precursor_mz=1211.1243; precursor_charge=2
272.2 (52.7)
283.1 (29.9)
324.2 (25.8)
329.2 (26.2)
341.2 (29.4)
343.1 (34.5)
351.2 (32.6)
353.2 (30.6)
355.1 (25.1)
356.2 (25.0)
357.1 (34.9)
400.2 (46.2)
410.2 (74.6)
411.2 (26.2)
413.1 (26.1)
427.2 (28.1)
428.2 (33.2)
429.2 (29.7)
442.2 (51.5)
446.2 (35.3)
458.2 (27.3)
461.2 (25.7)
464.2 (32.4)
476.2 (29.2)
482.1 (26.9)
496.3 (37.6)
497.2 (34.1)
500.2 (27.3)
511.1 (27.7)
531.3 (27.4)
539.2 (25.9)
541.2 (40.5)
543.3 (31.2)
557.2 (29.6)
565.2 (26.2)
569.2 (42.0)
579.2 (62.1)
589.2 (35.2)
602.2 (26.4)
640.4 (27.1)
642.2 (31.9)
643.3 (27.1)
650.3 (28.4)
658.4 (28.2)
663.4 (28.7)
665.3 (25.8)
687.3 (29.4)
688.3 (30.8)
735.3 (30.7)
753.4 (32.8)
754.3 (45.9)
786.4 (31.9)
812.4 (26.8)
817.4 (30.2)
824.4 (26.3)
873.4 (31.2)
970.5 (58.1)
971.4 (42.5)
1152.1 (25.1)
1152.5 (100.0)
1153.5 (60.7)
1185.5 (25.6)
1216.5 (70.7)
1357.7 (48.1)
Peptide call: SIAVGMVETLGFPAVVEAADAM[+15.9949]VK (prob. 90%)
PTMs: oxidation on M22
Elemental formula: C107H177N25O34S2
Precursor mass error: +0.4 ppm
Intensity explained: 29%
From protein: Carboxysome shell protein CcmK (ccmK, Q10XY1)
Protein positions: 2-25
Species: Trichodesmium erythraeum
Measured neutral mass: 2420.234 Da
Order not fixed by the main ion series: S1-A3, V4-G5, M6-V7, E8-F12, P13-A18, A21-K24
Ions assigned: {"410.2": "b5-H2O", "1216.5": "y12", "579.2": "y5", "272.2": "b3", "400.2": "a5", "541.2": "b6-H2O", "446.2": "y4-H2O", "343.1": "a4", "428.2": "b5", "464.2": "y4", "353.2": "b4-H2O", "650.3": "y6", "658.4": "b7", "531.3": "a6", "640.4": "b7-H2O", "411.2": "b5-H2O iso1"}

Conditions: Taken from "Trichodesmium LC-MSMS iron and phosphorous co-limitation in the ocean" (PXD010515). The sample material stems from Trichodesmium erythraeum IMS101. The proteins underwent trypsin digestion. Spectra were acquired on Orbitrap Fusion. Fragments were measured at unit resolution, so match them within 0.5 m/z.